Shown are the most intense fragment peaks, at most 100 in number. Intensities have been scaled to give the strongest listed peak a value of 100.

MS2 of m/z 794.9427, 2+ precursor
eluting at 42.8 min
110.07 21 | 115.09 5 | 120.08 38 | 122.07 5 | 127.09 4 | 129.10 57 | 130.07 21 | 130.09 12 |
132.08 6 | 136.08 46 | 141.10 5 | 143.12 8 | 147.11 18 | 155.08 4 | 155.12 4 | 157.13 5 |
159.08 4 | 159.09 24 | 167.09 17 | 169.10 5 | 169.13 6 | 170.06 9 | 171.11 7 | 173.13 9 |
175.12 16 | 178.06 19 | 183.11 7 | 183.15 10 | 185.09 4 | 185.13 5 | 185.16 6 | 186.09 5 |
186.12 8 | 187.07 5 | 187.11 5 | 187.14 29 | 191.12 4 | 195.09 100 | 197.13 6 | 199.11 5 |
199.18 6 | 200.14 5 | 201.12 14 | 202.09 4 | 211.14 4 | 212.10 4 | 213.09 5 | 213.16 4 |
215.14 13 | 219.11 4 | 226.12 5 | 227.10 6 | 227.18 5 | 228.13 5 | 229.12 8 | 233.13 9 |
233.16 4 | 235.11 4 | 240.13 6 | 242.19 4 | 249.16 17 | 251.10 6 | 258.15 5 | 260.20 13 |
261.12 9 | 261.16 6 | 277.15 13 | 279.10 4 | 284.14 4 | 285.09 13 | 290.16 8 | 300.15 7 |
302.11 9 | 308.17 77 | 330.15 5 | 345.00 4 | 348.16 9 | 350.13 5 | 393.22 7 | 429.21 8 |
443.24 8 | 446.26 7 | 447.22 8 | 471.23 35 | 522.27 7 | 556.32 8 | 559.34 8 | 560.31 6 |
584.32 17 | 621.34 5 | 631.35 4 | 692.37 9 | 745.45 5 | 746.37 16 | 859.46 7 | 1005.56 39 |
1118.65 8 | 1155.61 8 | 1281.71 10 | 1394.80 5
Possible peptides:
* GHLYIPYSVLADIK, probability 0.99
Elemental formula: C76H117N17O20
Calculated mass: 1587.8661 Da
Precursor mass error: +3.0 ppm
Bond coverage: 9 of 13
Observed mass: 1587.871 Da
Peak annotations: b2 (195.09) | b3 (308.17) | y1-18 (129.10) | immonium Y (136.08) | y9 (1005.56) | b4 (471.23) | immonium H (110.07) | y1 (147.11) | a2 (167.09) | b5 (584.32) | y2 (260.20) | y1-17 (130.09) | y11 (1281.71) | internal-PYS (348.16) | y10 (1118.65) | y5 (559.34) | a5 (556.32) | b3-18 (290.16) | a4 (443.24) | internal-PYSV (447.22) | internal-LAD (300.15) | y4 (446.26) | internal-PYSVL (560.31) | y12 (1394.80) | internal-PYS-18 (330.15) | y7 (745.45) | y2-18 (242.19) | internal-PYSVLA (631.35)

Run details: In terms of species, the sample is from Roseburia intestinalis L1-82. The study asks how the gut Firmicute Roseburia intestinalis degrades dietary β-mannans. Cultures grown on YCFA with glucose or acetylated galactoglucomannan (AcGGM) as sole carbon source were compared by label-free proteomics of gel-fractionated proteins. The sample: strain: L1-82; genome: PRJNA30005; medium: YCFA with 0.5% glucose; time: mid-exponential phase. Protease for the digest: trypsin. Peptides were fragmented with HCD and the spectra were recorded on Q Exactive.